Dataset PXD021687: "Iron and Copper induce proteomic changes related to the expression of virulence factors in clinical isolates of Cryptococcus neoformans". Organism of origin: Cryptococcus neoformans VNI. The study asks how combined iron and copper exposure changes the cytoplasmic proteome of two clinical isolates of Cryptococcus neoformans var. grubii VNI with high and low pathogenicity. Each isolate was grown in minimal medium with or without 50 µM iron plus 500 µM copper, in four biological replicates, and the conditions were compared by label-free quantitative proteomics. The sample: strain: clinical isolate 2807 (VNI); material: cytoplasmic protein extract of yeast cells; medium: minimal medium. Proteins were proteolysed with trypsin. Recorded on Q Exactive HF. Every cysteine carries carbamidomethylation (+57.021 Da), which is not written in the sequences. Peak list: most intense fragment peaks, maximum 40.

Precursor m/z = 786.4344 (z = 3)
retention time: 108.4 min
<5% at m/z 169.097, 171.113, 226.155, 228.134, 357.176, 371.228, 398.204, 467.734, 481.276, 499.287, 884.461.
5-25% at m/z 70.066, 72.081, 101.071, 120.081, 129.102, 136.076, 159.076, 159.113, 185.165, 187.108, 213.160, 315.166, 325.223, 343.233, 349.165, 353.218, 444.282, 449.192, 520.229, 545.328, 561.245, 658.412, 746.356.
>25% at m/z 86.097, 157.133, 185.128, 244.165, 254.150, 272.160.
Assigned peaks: 244.165 = y2 +PK | 444.282 = y4 +SL | 545.328 = y5 +T | 658.412 = y6 +L | 185.128 = b2 +LA | 272.160 = b3 +S | 371.228 = b4 +V | 499.287 = b5 +Q | 129.102 = y1-H2O | 226.155 = y2-H2O | 254.150 = b3-H2O | 353.218 = b4-H2O | 481.276 = b5-H2O | 157.133 = a2 | 343.233 = a4 | 159.076 = int. AS | 159.113 = int. SV-CO | 169.097 = int. SV-H2O | 187.108 = int. SV | 228.134 = int. VQ | 315.166 = int. SVQ | 70.066 = imm P | 72.081 = imm V | 86.097 = imm L/I | 101.071 = imm Q | 136.076 = imm Y
Shortlist:
1. LASVQTPLHQYGQYILTSLPK: 0.90
Modified residues: none
Chemical formula: C109H173N27O31
Calculated mass: 2356.2791 Da
Matched intensity: 83%
Backbone bonds with an ion: 8 of 20
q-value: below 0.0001
Taxon: Cryptococcus neoformans
Measured neutral mass: 2356.281 Da